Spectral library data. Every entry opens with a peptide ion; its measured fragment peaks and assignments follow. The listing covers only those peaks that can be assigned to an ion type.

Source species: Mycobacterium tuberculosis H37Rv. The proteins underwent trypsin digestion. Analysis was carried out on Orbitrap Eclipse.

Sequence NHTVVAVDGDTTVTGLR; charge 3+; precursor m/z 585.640
175.119/999 = y1,235.079/246 = b2-NH3,252.110/813 = b2,345.224/366 = y3,446.273/914 = y4,
551.295/416 = b5,622.333/776 = b6,646.388/760 = y6,747.441/441 = y7,919.485/369 = y9,
1034.509/532 = y10
Assignment confidence: very strong, 99%